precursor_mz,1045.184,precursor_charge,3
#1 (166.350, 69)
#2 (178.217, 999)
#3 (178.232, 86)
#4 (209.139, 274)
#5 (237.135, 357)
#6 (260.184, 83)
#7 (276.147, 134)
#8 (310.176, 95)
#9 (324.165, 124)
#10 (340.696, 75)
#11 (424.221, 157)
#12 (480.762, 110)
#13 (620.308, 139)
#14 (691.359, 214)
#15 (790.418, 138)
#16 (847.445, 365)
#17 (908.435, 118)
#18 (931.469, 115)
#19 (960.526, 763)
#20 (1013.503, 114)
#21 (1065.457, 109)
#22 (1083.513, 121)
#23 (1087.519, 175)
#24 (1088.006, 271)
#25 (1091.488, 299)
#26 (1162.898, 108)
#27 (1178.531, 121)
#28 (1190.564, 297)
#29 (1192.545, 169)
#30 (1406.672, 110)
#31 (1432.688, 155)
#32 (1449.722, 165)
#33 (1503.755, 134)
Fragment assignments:
m/z 960.526: b11
m/z 847.445: b10
m/z 237.135: b2
m/z 1091.488: y8
m/z 1190.564: y9
m/z 209.139: a2
m/z 691.359: b8
m/z 1087.519: y17++
m/z 424.221: b10++
m/z 1432.688: y10
m/z 620.308: b7
m/z 790.418: b9
m/z 1503.755: y11
m/z 324.165: b3
m/z 931.469: y7
m/z 1013.503: b20-NH3++
m/z 480.762: b11++
m/z 310.176: y2
Ranking:
- HVSPAGAAVGIPLSEDEAK[GG]VC[Carbamidomethyl]MVYDLYK (90%)
Modifications: a diglycine remnant of ubiquitin on K19 and carbamidomethylation on C21
Elemental formula: C138H217N35O44S2
Monoisotopic mass: 3132.5260 Da
Bonds covered: 13 of 27
Protein's organism: Homo sapiens
Neutral mass: 3132.530 Da
Order not fixed by the main ion series: H1-V2, P4-A7, P12-E17, M22-L26, Y27-K28

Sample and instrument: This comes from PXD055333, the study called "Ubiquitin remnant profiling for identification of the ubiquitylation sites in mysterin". The sample is from Homo sapiens. The sample: strain: HEK293T; material: cells; genotype: mysterin RING finger mutant (H4014N) overexpression; extract: K-ε-GG ubiquitin remnant peptide enrichment. Protease for the digest: trypsin. Fragment spectra were generated by HCD and measured on Orbitrap Fusion Lumos.